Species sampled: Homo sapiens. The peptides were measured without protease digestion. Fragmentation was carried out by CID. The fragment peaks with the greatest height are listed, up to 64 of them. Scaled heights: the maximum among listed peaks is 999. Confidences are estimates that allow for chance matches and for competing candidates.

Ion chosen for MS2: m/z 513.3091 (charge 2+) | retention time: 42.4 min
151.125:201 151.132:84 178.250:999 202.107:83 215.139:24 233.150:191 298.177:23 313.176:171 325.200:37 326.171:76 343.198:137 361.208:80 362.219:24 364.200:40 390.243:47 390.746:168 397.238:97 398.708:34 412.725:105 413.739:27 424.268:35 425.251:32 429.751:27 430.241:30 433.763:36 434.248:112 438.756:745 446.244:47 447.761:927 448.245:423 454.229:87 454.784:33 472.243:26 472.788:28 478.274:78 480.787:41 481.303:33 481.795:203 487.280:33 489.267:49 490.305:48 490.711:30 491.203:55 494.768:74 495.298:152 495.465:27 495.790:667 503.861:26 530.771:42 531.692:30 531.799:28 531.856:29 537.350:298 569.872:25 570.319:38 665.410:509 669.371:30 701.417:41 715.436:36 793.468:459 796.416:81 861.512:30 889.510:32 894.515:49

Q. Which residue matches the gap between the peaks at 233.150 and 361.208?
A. The gap equals 128.058 and corresponds to glutamine (Q), which has a residue mass of 128.059.

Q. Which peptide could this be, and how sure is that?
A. APRVLQQTL
Probability correct: 0.99
Could also be: none in contention

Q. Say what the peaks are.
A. 233.150 -> y2, 361.208 -> y3, 489.267 -> y4, 701.417 -> y6, 325.200 -> b3, 424.268 -> b4, 537.350 -> b5, 665.410 -> b6, 793.468 -> b7, 397.238 -> b7 2+, 894.515 -> b8, 447.761 -> b8 2+, 215.139 -> y2-H2O, 343.198 -> y3-H2O, 472.243 -> y4-NH3, 438.756 -> b8-H2O 2+

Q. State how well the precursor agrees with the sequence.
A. The m/z should be 513.3087 in theory, so the error is +0.7 ppm.